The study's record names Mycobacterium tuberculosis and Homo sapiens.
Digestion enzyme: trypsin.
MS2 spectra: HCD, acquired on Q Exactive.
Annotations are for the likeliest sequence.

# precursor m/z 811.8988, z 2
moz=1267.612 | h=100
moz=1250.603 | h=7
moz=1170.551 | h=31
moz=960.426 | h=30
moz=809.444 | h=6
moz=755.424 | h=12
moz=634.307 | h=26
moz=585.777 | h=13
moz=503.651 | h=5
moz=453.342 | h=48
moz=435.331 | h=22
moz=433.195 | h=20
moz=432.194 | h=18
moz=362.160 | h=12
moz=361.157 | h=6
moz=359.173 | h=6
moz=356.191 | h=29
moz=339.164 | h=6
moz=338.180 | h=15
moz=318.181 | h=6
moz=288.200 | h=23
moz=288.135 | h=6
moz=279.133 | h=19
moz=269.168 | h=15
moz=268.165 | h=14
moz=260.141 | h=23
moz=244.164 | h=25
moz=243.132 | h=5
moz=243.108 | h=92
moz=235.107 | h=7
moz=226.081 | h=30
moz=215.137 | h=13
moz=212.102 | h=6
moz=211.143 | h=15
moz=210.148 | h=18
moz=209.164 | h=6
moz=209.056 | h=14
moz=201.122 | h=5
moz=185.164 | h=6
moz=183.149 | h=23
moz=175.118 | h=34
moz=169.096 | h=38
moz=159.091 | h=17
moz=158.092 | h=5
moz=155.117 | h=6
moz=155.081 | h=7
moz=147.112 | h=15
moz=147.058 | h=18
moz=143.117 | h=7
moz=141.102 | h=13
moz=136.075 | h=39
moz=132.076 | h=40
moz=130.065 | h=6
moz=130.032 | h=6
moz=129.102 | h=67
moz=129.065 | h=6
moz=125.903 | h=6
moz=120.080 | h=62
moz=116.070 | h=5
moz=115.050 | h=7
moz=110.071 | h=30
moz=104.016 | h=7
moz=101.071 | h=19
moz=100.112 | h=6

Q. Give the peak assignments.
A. 175.118 [y1+ +R], 288.200 [y2+ +I], 960.426 [y7+], 1170.551 [y9+ +PI], 585.777 [y9++], 1267.612 [y10+ +P], 634.307 [y10++], 243.108 [b2+ +NQ], 356.191 [b3+ +L], 158.092 [y1-NH3+], 1250.603 [y10-NH3+], 226.081 [b2-NH3+], 338.180 [b3-H2O+], 339.164 [b3-NH3+], 101.071 [imm. Q], 136.075 [imm. Y]

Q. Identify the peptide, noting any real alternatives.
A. NQLPPICYNYEIR
Certainty: 0.99

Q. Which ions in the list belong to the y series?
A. y1, y2, y7, y9 and y10.

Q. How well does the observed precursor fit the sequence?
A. Using the theoretical m/z of 811.9034, one obtains an error of -5.7 ppm.

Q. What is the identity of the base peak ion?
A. m/z 1267.612 is identified as y10+, representing the last 10 residues (PPICYNYEIR), charge 1+.

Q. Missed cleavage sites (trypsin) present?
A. No missed sites.